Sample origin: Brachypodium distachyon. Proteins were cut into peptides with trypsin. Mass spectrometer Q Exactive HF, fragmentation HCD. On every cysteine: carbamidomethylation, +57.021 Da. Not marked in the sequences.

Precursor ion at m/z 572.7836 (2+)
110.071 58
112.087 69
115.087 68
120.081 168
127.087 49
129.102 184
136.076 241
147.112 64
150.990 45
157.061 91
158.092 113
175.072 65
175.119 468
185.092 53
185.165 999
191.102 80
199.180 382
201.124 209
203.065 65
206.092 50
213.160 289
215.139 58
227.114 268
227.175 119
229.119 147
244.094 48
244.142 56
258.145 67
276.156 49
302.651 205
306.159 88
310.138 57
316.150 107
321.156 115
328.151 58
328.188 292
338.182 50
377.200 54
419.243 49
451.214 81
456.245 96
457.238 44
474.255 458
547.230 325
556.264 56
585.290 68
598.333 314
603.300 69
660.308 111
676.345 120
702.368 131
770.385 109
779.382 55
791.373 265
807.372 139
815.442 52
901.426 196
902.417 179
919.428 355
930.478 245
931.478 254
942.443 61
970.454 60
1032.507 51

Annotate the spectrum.
y1 +R at 175.119, y2 +Y at 338.182, y4 +LF at 598.333, y6 +GD at 770.385, y7 +M at 901.426, y7(2+) at 451.214, b2 +SR at 244.142, b5 +MGD at 547.230, b6 +L at 660.308, b7 +F at 807.372, b8 +Y at 970.454, y1-NH3 at 158.092, y2-NH3 at 321.156, b2-NH3 at 227.114, imm(R-NH3) at 112.087, imm(F) at 120.081, imm(Y) at 136.076

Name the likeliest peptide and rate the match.
SRMGDLFYR
ID confidence: high, 99%
Likely also present: LLQDQELMR (2+), giving b2 at 227.175, y2 at 306.159, y3 at 419.243, y5 at 676.345, y6 at 791.373, y7 at 919.428